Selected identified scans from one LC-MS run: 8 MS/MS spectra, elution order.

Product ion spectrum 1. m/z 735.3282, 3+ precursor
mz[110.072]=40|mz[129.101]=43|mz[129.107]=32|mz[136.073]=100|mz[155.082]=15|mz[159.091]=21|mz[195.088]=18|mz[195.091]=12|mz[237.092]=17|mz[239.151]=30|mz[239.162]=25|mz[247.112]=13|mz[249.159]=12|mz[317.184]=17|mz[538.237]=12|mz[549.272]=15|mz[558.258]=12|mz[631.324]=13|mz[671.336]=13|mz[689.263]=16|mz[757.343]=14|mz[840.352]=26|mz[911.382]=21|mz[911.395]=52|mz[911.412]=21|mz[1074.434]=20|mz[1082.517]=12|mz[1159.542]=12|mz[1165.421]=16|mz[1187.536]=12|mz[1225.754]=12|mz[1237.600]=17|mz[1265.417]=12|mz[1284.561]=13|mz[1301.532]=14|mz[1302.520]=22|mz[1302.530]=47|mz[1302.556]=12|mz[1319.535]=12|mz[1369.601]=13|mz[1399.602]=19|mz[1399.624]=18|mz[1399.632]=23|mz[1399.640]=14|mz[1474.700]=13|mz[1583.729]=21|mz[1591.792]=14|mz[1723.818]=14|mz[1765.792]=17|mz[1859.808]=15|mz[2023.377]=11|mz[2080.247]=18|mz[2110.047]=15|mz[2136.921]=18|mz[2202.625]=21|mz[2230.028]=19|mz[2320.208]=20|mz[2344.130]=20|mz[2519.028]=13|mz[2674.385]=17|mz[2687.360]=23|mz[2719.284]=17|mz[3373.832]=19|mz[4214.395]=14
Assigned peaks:
  840.352 b8
  911.395 b9
  1187.536 b11
  1302.556 b12
  1399.624 b13
  1583.729 b15
  1859.808 b17
  1284.561 b12-H2O
  1159.542 a11
  558.258 int. PIAM(ox)E
  110.072 imm(H)
  136.073 imm(Y)
Possible sequences:
#1 GSRHGSEEAYIDPIAM(ox)EYY, good
Elemental formula: C96H138N24O34S
Measured neutral mass: 2202.963 Da

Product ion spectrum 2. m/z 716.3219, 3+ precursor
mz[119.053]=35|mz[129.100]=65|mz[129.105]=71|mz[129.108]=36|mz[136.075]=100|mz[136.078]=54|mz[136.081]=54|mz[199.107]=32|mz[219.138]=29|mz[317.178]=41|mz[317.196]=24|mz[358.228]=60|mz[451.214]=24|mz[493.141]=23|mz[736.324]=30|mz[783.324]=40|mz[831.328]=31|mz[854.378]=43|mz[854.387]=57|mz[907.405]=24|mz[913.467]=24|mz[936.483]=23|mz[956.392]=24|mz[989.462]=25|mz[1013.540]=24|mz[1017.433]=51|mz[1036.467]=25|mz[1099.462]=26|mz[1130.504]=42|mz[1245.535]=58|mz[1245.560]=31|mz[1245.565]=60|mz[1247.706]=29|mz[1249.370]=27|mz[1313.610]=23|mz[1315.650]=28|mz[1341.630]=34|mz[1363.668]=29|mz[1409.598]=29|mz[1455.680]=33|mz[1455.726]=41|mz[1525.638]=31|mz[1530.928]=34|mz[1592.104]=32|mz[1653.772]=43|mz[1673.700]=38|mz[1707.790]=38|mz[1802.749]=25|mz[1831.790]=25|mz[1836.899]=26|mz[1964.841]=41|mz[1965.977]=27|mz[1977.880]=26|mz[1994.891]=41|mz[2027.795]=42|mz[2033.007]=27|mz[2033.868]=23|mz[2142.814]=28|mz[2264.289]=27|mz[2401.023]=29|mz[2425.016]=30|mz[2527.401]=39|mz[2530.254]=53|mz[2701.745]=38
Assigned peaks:
  783.324 b7
  854.378 b8
  1017.433 b9
  1130.504 b10
  1245.560 b11
  1455.680 b13
  136.075 imm(Y)
Possible sequences:
#1 SRHGSEEAYIDPIAM(ox)EYY, good
Elemental formula: C94H135N23O33S
Measured neutral mass: 2145.944 Da

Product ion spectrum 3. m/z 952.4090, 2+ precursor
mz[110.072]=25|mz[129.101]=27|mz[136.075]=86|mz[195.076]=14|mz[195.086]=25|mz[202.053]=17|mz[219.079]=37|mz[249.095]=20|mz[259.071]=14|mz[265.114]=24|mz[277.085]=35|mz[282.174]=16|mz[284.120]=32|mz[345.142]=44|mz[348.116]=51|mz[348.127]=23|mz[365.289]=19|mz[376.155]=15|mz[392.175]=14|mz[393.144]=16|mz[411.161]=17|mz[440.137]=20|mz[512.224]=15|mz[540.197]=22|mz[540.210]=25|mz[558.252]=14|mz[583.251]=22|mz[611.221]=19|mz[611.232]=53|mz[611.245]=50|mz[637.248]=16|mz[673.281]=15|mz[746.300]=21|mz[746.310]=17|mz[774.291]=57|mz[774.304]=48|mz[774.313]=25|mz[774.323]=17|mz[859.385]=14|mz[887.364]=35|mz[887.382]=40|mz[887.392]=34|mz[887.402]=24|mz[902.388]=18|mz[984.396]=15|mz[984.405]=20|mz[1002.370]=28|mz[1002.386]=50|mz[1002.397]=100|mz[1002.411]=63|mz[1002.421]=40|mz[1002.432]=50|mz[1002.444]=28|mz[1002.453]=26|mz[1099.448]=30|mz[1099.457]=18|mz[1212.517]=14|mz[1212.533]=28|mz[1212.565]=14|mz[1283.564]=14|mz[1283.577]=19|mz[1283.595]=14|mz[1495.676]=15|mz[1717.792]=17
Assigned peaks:
  345.142 y2
  902.388 y7
  195.086 b2
  411.161 b4
  540.210 b5
  611.245 b6
  774.304 b7
  887.392 b8
  1002.421 b9
  1099.457 b10
  1212.565 b11
  1283.595 b12
  393.144 b4-H2O
  984.405 b9-H2O
  1495.676 b14-CH4SO
  583.251 a6
  746.310 a7
  110.072 imm(H)
  136.075 imm(Y)
Possible sequences:
#1 HGSEEAYIDPIAM(ox)EYY, firm
Elemental formula: C85H118N18O30S
Measured neutral mass: 1902.803 Da

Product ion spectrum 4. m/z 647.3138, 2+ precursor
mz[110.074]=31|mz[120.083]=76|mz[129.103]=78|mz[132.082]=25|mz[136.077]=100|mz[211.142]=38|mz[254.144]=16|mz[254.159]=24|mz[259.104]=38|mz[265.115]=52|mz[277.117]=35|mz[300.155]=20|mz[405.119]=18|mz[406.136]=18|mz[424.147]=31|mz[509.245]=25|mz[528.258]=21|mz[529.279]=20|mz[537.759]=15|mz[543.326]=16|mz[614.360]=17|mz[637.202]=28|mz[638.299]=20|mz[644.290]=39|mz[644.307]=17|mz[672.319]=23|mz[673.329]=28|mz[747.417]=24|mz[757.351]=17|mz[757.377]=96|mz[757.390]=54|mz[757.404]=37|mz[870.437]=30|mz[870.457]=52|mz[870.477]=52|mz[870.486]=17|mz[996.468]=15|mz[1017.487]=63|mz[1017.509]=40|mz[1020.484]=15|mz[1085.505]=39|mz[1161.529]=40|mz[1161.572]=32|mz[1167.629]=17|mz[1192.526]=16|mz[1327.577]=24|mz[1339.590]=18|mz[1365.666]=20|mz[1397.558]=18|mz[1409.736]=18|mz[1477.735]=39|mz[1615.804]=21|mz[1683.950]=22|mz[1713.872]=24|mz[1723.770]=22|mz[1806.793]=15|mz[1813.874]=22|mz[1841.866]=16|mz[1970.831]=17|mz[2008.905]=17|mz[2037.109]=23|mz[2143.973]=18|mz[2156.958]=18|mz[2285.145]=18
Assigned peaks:
  277.117 y3
  424.147 y4
  211.142 b2
  757.390 b8
  870.477 b9
  1017.509 b10
  1161.572 b12
  259.104 y3-H2O
  406.136 y4-H2O
  638.299 prec-H2O++
  300.155 int. ADL
  529.279 int. PVGGFA
  120.083 imm(F)
Possible sequences:
#1 LPVGGFADLM(ox)GSN, good
Elemental formula: C56H88N14O19S
Measured neutral mass: 1292.613 Da

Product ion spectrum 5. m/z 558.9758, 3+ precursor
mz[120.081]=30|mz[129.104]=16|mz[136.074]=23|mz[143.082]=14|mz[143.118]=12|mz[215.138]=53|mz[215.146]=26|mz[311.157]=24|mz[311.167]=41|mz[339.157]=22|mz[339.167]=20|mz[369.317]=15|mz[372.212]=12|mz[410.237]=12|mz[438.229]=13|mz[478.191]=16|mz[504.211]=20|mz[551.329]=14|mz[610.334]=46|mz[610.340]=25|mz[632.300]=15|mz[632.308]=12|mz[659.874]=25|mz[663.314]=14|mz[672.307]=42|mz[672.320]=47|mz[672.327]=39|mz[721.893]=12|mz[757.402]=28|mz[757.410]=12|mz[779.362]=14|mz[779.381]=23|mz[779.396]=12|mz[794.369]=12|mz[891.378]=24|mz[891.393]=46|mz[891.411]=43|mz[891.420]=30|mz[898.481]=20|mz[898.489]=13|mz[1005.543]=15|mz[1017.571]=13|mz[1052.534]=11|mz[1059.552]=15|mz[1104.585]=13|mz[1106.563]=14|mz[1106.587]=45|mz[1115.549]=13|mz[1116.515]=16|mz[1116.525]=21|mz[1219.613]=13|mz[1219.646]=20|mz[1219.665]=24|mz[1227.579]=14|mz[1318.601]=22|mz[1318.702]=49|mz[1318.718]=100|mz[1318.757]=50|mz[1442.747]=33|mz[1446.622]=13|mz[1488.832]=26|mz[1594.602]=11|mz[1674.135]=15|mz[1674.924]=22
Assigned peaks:
  215.138 y2
  1106.587 y9
  1219.665 y10
  610.340 y10++
  659.874 y11++
  1488.832 y13
  339.167 b4-H2O
  438.229 b5-H2O
  721.893 b13-H2O++
  504.211 int. KEMD
  120.081 imm(F)
Possible sequences:
#1 EGAVVIIFKKEMDPV, good
Elemental formula: C77H127N17O22S
Measured neutral mass: 1673.906 Da

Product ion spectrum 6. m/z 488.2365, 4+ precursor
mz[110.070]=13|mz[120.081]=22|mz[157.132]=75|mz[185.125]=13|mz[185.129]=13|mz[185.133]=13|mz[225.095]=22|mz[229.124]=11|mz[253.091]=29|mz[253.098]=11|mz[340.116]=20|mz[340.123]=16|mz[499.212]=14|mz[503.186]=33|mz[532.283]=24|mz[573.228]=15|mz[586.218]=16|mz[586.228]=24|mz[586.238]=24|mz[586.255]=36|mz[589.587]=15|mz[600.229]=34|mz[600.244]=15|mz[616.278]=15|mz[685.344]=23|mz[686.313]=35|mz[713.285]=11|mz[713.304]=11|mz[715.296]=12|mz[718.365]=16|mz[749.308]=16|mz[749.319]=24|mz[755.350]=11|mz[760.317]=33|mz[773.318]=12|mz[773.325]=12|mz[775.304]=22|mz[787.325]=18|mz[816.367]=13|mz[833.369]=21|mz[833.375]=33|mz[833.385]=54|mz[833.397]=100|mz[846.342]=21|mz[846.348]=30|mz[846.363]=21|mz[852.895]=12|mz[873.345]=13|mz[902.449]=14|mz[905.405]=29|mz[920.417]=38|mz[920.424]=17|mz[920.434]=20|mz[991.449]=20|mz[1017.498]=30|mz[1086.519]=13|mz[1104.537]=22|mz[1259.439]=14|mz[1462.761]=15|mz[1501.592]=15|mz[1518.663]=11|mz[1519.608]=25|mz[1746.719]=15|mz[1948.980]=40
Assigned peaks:
  499.212 y4
  586.255 y5
  749.308 y6
  846.363 y7
  185.129 b2
  1017.498 b8
  1104.537 b9
  1086.519 b9-H2O
  157.132 a2
  110.070 imm(H)
  120.081 imm(F)
Possible sequences:
#1 AIFLRDWDSPYSHDLD, good
Elemental formula: C89H124N22O28
Measured neutral mass: 1948.917 Da

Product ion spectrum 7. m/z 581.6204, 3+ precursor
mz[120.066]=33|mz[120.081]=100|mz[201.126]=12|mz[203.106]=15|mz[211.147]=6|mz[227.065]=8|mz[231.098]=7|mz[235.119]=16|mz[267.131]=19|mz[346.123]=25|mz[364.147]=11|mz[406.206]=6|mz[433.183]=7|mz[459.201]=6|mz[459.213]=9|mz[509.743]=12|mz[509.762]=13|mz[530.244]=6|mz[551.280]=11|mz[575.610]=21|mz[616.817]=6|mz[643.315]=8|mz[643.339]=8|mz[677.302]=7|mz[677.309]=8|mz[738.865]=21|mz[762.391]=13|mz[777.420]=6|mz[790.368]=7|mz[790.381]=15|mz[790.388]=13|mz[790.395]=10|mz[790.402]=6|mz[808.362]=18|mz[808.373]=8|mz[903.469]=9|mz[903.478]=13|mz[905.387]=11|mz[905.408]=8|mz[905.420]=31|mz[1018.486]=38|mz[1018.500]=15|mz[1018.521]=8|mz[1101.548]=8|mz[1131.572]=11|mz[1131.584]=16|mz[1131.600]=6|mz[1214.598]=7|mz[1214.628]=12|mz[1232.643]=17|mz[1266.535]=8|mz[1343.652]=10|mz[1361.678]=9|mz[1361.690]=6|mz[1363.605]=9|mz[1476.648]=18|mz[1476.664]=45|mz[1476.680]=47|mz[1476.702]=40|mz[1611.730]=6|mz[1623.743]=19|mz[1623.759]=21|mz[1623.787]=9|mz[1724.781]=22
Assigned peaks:
  120.066 y1
  267.131 y2
  211.147 b2
  643.339 b6
  790.402 b7
  903.478 b8
  1018.500 b9
  509.762 b9++
  1131.600 b10
  1232.643 b11
  616.817 b11++
  1361.690 b12
  1476.702 b13
  738.865 b13++
  1623.787 b14
  364.147 y3-H2O
  1611.730 y14-H2O
  1214.628 b11-H2O
  1343.652 b12-H2O
  575.610 prec-H2O+++
  346.123 int. TED
  459.213 int. PHSH
  120.081 imm(F)
Possible sequences:
#1 IPHSHAFIDLTEDFT, firm
Elemental formula: C80H115N19O25
Measured neutral mass: 1741.839 Da

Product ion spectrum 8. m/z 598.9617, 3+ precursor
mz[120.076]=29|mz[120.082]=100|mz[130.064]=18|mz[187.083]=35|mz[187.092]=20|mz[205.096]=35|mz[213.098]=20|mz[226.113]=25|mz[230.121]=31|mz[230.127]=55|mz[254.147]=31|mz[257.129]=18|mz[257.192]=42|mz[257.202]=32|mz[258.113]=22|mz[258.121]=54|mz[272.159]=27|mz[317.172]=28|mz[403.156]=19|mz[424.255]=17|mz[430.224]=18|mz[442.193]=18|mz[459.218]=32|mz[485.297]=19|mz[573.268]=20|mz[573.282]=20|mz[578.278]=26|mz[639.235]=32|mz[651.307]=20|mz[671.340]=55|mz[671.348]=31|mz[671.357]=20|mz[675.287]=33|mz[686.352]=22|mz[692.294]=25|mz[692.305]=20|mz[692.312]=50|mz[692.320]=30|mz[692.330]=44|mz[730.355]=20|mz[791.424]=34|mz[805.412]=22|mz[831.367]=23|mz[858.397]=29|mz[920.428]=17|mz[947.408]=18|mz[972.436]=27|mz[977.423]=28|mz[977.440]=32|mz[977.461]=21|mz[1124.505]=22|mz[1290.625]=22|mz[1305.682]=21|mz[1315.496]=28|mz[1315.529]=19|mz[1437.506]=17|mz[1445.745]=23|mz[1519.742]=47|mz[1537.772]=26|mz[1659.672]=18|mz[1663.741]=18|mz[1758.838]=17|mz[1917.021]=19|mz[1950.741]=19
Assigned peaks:
  578.278 y5
  692.320 y6
  805.412 y7
  920.428 y8
  977.461 y9
  1124.505 y10
  1537.772 y15
  258.121 b2
  671.348 b7
  675.287 y6-NH3
  1519.742 y15-H2O
  230.127 a2
  272.159 int. GTL
  459.218 int. SDKQ
  120.082 imm(F)
Possible sequences:
#1 AWGTLAAFGDLNSDKQT, good
Elemental formula: C79H119N21O27
Measured neutral mass: 1793.863 Da

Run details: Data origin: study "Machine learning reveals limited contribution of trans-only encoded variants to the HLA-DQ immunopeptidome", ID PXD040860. This sample is of Homo sapiens origin. Sample conditions: run type: fraction series; strain: IHW09061; material: HLA-homozygous B lymphoblastoid cells; medium: RPMI with 15% fetal bovine serum and sodium pyruvate; extract: HLA-DQ-bound peptides (SPVL3 antibody affinity eluate); fraction: RP-HPLC fraction 24. Undigested sample; no protease applied. The mass spectrometer was TripleTOF 5600.